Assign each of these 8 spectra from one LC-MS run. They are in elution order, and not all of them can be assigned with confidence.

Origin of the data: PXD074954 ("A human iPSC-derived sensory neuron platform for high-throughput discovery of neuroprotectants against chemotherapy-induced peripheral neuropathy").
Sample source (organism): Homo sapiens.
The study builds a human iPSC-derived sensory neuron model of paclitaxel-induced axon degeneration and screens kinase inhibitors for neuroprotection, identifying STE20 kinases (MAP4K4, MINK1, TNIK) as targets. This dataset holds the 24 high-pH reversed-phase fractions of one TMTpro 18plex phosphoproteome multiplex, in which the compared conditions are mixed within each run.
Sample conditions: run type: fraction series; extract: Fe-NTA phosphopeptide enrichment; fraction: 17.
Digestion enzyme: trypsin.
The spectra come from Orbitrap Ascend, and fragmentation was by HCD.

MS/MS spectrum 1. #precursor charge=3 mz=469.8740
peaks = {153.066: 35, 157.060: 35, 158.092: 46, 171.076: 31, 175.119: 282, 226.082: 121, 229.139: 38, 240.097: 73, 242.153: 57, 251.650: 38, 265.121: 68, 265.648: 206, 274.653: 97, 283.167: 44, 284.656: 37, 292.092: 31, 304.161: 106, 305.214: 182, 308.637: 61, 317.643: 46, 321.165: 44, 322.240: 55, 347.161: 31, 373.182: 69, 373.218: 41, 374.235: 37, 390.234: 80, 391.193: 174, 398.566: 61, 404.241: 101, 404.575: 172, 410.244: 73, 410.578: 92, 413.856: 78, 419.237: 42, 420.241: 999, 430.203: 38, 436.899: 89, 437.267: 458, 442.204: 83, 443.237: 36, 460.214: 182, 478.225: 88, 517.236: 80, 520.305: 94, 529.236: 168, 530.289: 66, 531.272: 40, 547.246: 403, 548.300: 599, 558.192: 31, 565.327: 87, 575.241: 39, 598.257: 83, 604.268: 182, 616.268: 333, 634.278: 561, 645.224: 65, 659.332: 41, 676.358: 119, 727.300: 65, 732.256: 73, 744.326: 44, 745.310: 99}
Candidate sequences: {"[TMTpro]-DQQSSS[Phospho]SER": "65%", "[TMTpro]-DQQSS[Phospho]SSER": "30%"}
The fragments leave the site open.
From protein: Serine/arginine repetitive matrix protein 2 (SRRM2, Q9UQ35)
Marked peaks, assuming the first:
  175.119 y1 +R
  304.161 y2 +E
  391.193 y3 +S
  558.192 y4 +S[Phospho]
  645.224 y5 +S
  732.256 y6 +S
  420.241 b1 +[TMTpro]-D
  548.300 b2 +Q
  676.358 b3 +Q
  158.092 y1-NH3
  373.182 y3-H2O
  460.214 y4-H3PO4
  547.246 y5-H3PO4
  634.278 y6-H3PO4
  317.643 y6-H3PO4++
  530.289 b2-H2O
  531.272 b2-NH3
  659.332 b3-NH3
  520.305 a2
  305.214 tag ion

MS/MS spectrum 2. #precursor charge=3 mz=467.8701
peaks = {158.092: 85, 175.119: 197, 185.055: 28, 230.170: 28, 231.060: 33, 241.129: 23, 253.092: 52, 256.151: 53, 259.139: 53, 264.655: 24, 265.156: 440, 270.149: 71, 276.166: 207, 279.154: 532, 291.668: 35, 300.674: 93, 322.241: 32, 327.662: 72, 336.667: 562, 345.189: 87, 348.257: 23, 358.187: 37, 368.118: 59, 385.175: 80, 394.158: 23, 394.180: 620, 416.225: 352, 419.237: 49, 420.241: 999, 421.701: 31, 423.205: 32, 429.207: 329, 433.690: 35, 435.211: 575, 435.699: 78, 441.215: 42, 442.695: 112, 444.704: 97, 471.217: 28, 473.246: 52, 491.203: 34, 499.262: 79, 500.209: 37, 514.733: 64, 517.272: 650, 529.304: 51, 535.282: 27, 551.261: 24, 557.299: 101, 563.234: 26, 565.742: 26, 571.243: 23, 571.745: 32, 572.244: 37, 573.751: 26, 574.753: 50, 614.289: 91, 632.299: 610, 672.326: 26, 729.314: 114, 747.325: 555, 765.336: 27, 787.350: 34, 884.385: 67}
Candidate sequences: {"[TMTpro]-DHDDTAS[Phospho]TR": "75%", "[TMTpro]-DHDDT[Phospho]ASTR": "20%"}
The fragments leave the site open.
From protein: Homeobox protein Meis1 (MEIS1, O00470)
Marked peaks, assuming the first:
  175.119 y1 +R
  276.166 y2 +T
  420.241 b1 +[TMTpro]-D
  557.299 b2 +H
  279.154 b2++
  672.326 b3 +D
  336.667 b3++
  787.350 b4 +D
  394.180 b4++
  444.704 b5++ +T
  158.092 y1-NH3
  259.139 y2-NH3
  345.189 y3-H3PO4
  416.225 y4-H3PO4
  517.272 y5-H3PO4
  632.299 y6-H3PO4
  747.325 y7-H3PO4
  884.385 y8-H3PO4
  442.695 y8-H3PO4++
  270.149 b2-H2O++
  327.662 b3-H2O++
  385.175 b4-H2O++
  435.699 b5-H2O++
  471.217 b6-H2O++
  514.733 b7-H3PO4++
  529.304 a2
  435.211 precursor-H3PO4+++
  231.060 DD internal
  253.092 HD internal
  368.118 HDD internal

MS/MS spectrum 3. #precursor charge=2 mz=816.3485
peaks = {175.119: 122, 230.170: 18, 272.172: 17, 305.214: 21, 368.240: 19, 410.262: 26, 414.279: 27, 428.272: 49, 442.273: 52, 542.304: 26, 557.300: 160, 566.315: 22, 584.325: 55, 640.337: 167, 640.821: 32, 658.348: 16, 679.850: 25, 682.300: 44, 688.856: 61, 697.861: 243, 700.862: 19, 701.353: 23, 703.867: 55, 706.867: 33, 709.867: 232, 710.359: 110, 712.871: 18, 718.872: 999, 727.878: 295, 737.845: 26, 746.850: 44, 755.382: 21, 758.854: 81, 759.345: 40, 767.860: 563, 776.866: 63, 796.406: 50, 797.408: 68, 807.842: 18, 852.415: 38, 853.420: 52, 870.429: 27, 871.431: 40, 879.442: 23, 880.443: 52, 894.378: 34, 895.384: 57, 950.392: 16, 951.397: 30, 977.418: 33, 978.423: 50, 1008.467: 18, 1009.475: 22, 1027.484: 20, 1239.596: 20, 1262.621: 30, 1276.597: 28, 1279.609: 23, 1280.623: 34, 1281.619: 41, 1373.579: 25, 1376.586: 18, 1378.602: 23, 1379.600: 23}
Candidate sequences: {"[TMTpro]-HDT[Phospho]PDSS[Phospho]PRR": "90%", "[TMTpro]-HDT[Phospho]PDS[Phospho]SPRR": "5%"}
The fragments leave the site open.
Precursor mass error: -0.1 ppm
Share of listed intensity explained: 19%
From protein: BUD13 homolog (BUD13, Q9BRD0)
Stretches of unproven order: P4-D5, S6-S7, P8-R9
Marked peaks, assuming the first:
  175.119 y1 +R
  428.272 y3 +PR
  682.300 y5 +SS[Phospho]
  894.378 y7 +PD
  442.273 b1 +[TMTpro]-H
  557.300 b2 +D
  950.392 b5 +T[Phospho]PD
  410.262 y3-H2O
  584.325 y5-H3PO4
  796.406 y7-H3PO4
  977.418 y8-H3PO4
  640.337 b3-H3PO4
  852.415 b5-H3PO4
  414.279 a1
  305.214 tag ion

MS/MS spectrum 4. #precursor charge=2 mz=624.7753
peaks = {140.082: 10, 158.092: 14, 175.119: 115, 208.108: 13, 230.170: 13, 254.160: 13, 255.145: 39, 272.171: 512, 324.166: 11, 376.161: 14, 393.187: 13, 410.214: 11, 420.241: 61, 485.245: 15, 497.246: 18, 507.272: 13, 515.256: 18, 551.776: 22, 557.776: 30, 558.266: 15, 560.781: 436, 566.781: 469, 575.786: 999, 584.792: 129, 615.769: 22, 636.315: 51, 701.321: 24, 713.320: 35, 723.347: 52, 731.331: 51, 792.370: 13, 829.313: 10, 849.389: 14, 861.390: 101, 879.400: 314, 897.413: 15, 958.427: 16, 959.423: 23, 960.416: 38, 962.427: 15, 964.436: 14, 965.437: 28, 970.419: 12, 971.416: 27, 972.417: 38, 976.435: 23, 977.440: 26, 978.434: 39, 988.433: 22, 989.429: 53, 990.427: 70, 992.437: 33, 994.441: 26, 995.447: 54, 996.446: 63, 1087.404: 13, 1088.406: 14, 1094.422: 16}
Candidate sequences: {"[TMTpro]-DSESSS[Phospho]PR": "95%"}
Precursor mass error: +0.4 ppm
Share of listed intensity explained: 53%
From protein: Ankyrin repeat domain-containing protein 12 (ANKRD12, Q6UB98)
Stretches of unproven order: S5-S6
Marked peaks:
  175.119 y1 +R
  272.171 y2 +P
  829.313 y7
  420.241 b1 +[TMTpro]-D
  507.272 b2 +S
  636.315 b3 +E
  723.347 b4 +S
  158.092 y1-NH3
  254.160 y2-H2O
  255.145 y2-NH3
  515.256 y5-H3PO4
  731.331 y7-H3PO4
  792.370 b5-H2O
  879.400 b6-H3PO4
  575.786 precursor-H3PO4++
  615.769 precursor-H2O++

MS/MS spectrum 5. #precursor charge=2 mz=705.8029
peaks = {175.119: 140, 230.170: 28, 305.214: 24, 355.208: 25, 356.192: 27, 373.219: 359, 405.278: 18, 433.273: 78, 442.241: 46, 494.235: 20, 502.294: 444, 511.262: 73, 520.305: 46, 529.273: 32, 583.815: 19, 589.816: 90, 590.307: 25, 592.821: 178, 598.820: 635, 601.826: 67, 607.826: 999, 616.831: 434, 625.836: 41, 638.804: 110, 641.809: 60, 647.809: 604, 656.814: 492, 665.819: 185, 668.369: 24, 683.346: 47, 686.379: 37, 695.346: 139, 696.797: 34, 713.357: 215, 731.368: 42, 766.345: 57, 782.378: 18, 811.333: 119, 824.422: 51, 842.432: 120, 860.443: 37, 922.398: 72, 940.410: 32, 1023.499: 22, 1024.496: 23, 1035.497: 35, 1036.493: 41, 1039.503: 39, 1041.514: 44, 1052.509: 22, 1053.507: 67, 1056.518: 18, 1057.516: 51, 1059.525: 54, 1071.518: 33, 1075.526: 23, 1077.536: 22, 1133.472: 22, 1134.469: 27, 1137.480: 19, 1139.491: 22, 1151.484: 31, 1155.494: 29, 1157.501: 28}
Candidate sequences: {"[TMTpro]-QS[Phospho]PSSS[Phospho]PTR": "98%"}
Precursor mass error: -0.1 ppm
Share of listed intensity explained: 31%
From protein: Choline-phosphate cytidylyltransferase A (PCYT1A, P49585)
Stretches of unproven order: P3-S6, P7-T8
Marked peaks:
  175.119 y1 +R
  373.219 y3 +PT
  811.333 y7
  433.273 b1 +[TMTpro]-Q
  355.208 y3-H2O
  356.192 y3-NH3
  442.241 y4-H3PO4
  529.273 y5-H3PO4
  713.357 y7-H3PO4
  502.294 b2-H3PO4
  686.379 b4-H3PO4
  766.345 b4-H2O
  940.410 b6-H3PO4
  405.278 a1
  656.814 precursor-H3PO4++
  696.797 precursor-H2O++
  305.214 tag ion

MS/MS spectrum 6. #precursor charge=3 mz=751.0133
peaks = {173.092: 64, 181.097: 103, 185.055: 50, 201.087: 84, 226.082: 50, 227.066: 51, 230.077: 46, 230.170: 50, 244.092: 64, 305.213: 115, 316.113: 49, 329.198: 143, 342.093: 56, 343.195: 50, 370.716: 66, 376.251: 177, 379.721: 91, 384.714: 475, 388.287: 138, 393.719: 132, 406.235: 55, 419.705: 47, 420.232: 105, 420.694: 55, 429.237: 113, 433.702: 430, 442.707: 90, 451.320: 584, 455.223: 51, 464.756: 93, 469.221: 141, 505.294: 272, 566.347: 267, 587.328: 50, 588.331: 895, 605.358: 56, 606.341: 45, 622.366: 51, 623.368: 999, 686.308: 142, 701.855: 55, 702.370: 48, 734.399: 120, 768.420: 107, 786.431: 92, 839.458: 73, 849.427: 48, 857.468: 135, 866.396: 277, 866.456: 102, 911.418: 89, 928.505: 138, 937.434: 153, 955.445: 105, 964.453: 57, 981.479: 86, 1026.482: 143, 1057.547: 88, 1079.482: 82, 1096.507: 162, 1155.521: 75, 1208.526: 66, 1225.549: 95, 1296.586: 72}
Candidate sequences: {"[TMTpro]-AET[Phospho]PTAAEDDNEGDK[TMTpro]": "99%"}
Precursor mass error: -0.2 ppm
Share of listed intensity explained: 66%
From protein: Eukaryotic translation initiation factor 5B (EIF5B, O60841)
Stretches of unproven order: P4-A6, N11-E12
Marked peaks:
  451.320 y1 +K[TMTpro]
  566.347 y2 +D
  623.368 y3 +G
  866.456 y5 +NE
  981.479 y6 +D
  1096.507 y7 +D
  1225.549 y8 +E
  1296.586 y9 +A
  376.251 b1 +[TMTpro]-A
  505.294 b2 +E
  686.308 b3 +T[Phospho]
  955.445 b6 +PTA
  1026.482 b7 +A
  1155.521 b8 +E
  605.358 y3-H2O
  606.341 y3-NH3
  734.399 y4-H2O
  849.427 y5-NH3
  964.453 y6-NH3
  1079.482 y7-NH3
  1208.526 y8-NH3
  588.331 b3-H3PO4
  786.431 b5-H3PO4
  866.396 b5-H2O
  857.468 b6-H3PO4
  937.434 b6-H2O
  928.505 b7-H3PO4
  1057.547 b8-H3PO4
  173.092 TA internal
  201.087 AE internal
  226.082 NE-H2O internal
  230.077 DN internal
  244.092 NE internal
  316.113 AED internal
  305.213 tag ion

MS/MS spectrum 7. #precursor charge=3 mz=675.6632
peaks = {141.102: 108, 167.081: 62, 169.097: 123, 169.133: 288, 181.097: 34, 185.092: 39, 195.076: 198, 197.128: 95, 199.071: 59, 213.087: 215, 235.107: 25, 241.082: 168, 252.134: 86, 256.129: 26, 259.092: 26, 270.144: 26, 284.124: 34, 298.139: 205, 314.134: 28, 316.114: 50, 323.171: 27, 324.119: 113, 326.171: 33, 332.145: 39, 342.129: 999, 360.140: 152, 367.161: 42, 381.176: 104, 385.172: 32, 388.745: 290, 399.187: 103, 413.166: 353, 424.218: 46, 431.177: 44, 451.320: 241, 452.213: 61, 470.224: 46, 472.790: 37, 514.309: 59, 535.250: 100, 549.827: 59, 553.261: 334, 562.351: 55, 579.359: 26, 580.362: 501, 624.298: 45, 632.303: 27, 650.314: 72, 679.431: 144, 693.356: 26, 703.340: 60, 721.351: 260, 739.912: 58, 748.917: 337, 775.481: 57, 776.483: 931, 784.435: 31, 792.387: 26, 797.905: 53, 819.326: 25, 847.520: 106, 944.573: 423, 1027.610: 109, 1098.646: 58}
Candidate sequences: {"[Acetyl]-SETAPAETAT[Phospho]PAPVEK[TMTpro]": "99%"}
Precursor mass error: +0.1 ppm
Share of listed intensity explained: 73%
From protein: Histone H1.5 (H1-5, P16401)
Stretches of unproven order: S1-E2, P5-T10
Marked peaks:
  451.320 y1 +K[TMTpro]
  580.362 y2 +E
  679.431 y3 +V
  776.483 y4 +P
  388.745 y4++
  847.520 y5 +A
  944.573 y6 +P
  472.790 y6++
  797.905 y12++
  259.092 b2 +[Acetyl]-SE
  360.140 b3 +T
  431.177 b4 +A
  562.351 y2-H2O
  1027.610 y7-H3PO4
  514.309 y7-H3PO4++
  1098.646 y8-H3PO4
  549.827 y8-H3PO4++
  748.917 y12-H3PO4++
  784.435 y13-H3PO4++
  241.082 b2-H2O
  342.129 b3-H2O
  413.166 b4-H2O
  332.145 a3
  141.102 AP-CO internal
  169.097 AP internal
  169.133 PV-CO internal
  197.128 PV internal
  252.134 TAP-H2O internal
  270.144 TAP internal
  298.139 PAE internal
  326.171 PVE internal
  399.187 ETAP internal
  470.224 PAETA internal

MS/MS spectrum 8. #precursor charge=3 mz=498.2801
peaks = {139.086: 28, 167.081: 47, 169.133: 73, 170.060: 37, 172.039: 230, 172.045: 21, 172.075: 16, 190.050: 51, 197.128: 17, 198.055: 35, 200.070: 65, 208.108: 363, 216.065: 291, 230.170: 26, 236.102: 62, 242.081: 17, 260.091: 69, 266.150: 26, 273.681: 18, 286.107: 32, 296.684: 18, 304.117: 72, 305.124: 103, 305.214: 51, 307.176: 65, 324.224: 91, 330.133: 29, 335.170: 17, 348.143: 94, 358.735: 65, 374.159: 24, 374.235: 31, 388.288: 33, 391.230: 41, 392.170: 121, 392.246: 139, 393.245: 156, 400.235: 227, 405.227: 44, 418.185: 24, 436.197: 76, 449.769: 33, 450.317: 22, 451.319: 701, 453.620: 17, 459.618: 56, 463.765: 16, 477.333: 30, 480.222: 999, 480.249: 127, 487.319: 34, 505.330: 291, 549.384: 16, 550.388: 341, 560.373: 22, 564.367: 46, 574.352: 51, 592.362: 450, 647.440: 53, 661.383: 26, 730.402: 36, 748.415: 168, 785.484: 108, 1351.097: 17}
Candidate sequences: {"[TMTpro]-SLSSS[Phospho]PVK[TMTpro]": "98%"}
Precursor mass error: -0.7 ppm
Share of listed intensity explained: 38%
From protein: Cdc42 effector protein 4 (CDC42EP4, Q9H3Q1)
Stretches of unproven order: S4-S5
Marked peaks:
  451.319 y1 +K[TMTpro]
  550.388 y2 +V
  647.440 y3 +P
  324.224 y3++
  392.246 b1 +[TMTpro]-S
  505.330 b2 +L
  592.362 b3 +S
  358.735 y4-H3PO4++
  487.319 b2-H2O
  574.352 b3-H2O
  661.383 b4-H2O
  748.415 b5-H3PO4
  477.333 a2
  564.367 a3
  305.214 tag ion